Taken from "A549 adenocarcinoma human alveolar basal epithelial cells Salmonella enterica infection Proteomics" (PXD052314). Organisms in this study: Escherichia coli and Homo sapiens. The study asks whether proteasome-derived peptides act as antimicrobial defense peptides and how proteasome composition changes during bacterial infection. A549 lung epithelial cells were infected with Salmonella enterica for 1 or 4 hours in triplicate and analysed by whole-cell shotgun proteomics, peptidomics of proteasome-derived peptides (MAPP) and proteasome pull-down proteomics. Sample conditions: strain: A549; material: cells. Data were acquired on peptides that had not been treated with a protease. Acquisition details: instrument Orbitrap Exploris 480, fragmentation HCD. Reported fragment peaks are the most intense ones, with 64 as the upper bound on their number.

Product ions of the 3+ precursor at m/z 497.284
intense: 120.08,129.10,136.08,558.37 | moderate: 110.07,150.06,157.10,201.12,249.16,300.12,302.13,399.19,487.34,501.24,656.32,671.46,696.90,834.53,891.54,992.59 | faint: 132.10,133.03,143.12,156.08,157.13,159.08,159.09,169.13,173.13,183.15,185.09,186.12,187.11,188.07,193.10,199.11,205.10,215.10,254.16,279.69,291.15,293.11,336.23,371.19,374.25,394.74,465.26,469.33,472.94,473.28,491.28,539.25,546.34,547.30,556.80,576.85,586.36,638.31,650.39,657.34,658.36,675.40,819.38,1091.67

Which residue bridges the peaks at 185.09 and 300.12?
Gap: 115.03 | Match: aspartate (D) | Residue mass: 115.03

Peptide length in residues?
Peptide length = 14 residues.

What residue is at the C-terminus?
A, that is, alanine.

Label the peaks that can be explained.
y3 (374.25), y4 (487.34), y5 (558.37), y5²⁺ (279.69), y6 (671.46), y6²⁺ (336.23), y7 (834.53), y8 (891.54), y9 (992.59), y10 (1091.67), y10²⁺ (546.34), y13²⁺ (696.90), b2 (185.09), b3 (300.12), b4 (399.19), b7 (656.32), b8 (819.38), y2-NH3 (201.12), b7-H2O (638.31), a2 (157.10), a4 (371.19), precursor-H2O³⁺ (491.28), internal-TG (159.08), internal-DV-CO (187.11), internal-DV (215.10), internal-SDV (302.13), imm. Y (136.08)

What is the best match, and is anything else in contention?
PSDVVTGYLALRKA
How sure: very strong, 99%

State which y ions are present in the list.
y3, y4, y5, y6, y7, y8, y9, y10 and y13.

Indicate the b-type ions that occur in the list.
b2, b3, b4, b7 and b8.